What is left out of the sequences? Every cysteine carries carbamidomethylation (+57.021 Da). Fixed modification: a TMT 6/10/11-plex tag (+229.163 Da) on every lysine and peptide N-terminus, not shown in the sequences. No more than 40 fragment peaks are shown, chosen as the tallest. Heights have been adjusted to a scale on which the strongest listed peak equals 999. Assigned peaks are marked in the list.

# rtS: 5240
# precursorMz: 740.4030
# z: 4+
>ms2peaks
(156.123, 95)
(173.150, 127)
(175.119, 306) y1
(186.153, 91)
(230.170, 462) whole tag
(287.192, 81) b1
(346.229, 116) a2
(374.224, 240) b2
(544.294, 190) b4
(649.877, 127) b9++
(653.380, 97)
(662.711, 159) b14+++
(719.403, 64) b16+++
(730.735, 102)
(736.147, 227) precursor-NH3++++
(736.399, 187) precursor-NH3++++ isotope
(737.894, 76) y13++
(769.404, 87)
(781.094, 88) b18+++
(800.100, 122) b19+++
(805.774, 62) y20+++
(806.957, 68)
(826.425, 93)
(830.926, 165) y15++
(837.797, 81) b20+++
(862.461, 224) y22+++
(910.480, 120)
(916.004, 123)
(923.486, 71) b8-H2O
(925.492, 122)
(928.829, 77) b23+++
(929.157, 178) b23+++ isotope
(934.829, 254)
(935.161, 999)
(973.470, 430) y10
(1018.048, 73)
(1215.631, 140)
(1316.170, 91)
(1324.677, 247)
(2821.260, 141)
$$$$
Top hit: GSP[Oxidation]GP[Oxidation]QGVKGESGKP[Oxidation]GANGLSGER
Confidence: very low
Measured neutral mass: 2957.583 Da

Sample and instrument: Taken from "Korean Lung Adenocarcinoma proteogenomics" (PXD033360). organism=Homo sapiens. Conditions of this sample: material: lung tissue; clinical group: never-smoker lung adenocarcinoma without EGFR or ALK alteration; extract: tryptic peptides, high-pH reversed-phase fraction, global proteome; fraction: 20. Digested with trypsin. How were the spectra acquired? On Q Exactive, using HCD.